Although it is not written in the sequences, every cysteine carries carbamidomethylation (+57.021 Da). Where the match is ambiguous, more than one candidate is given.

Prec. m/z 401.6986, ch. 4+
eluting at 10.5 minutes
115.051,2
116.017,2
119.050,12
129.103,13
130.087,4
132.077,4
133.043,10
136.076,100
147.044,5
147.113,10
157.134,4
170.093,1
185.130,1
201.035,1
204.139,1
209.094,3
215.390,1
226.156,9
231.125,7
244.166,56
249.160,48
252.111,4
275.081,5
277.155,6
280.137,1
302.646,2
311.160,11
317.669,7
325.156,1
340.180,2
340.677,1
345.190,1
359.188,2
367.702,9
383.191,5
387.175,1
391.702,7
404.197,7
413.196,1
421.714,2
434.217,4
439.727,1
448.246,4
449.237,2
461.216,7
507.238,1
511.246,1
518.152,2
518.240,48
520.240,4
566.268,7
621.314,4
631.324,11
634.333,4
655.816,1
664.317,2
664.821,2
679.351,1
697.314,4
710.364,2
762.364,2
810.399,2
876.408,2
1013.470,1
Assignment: YIADKHNMLGGCPK 99%
Modifications: only the fixed ones; Intensity explained: 74%; Cleavages seen: 10 of 13; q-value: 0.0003; Protein: Glutathione S-transferase class-mu 26 kDa isozyme (P08515); Taxon: Schistosoma japonicum; Precursor neutral mass: 1602.765 Da; Order not shown by the fragments: Y1-I2, A3-K5
Peak annotations:
  147.113 y_1
  244.166 y_2
  404.197 y_3
  461.216 y_4
  518.240 y_5
  631.324 y_6
  762.364 y_7
  876.408 y_8
  1013.470 y_9
  507.238 y_9(2+)
  664.317 y_12(2+)
  277.155 b_2
  421.714 b_7(2+)
  325.156 b_8(3+)
  129.103 y_1-H2O
  130.087 y_1-NH3
  226.156 y_2-H2O
  387.175 y_3-NH3
  710.364 b_6-H2O
  413.196 b_7-NH3(2+)
  249.160 a_2
  115.051 int(GG)
  157.134 int(IA-CO)
  185.130 int(IA)
  252.111 int(HN)
  275.081 int(GGC)
  511.246 int(KHNM)
  133.043 imm C(cam)
  136.076 imm Y
  664.821 y_12(2+) iso1

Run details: Sample organism: Homo sapiens. Sample details: material: cell lysate GST pull-down; extract: GST affinity purification, tryptic peptides. Digestion protease: trypsin. Spectra were recorded on Q Exactive using HCD fragmentation.